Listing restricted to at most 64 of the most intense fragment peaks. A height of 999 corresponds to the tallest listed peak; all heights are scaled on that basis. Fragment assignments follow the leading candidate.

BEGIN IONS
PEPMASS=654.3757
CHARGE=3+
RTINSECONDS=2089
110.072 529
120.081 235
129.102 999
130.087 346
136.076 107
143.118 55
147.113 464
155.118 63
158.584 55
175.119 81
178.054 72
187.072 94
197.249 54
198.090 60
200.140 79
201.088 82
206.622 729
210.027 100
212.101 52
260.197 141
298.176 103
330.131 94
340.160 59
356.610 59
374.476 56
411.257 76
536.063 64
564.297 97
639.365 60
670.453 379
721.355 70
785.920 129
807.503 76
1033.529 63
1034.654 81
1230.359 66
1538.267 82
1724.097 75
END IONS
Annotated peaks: 147.113 is y1, 260.197 is y2, 670.453 is y6, 807.503 is y7, 639.365 is y11++, 200.140 is b2, 129.102 is y1-H2O, 130.087 is y1-NH3, 785.920 is b14-H2O++, 298.176 is int PSI, 330.131 is int AEE, 110.072 is Imm-H
Candidate peptides:
- KAEELLDQNIHPSIIIK	high
Modified residues: none | Molecular formula: C88H149N23O27 | Cleavages seen: 6 of 16 | Taxon: Pyrococcus furiosus

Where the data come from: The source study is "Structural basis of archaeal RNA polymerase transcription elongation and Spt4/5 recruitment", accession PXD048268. Species sampled: Pyrococcus furiosus. Sample conditions: strain: HisOnly; material: His-tag affinity eluate from cell lysate; genotype: plasmid expressing 6xHis-tag only; treatment: pulldown bait: His-tag only (control); time: 12 hours growth; medium: half-strength SME with yeast extract, peptone, pyruvate; setting: 95 °C, anaerobic. The digest was prepared with trypsin. Instrument for these spectra: Q Exactive HF.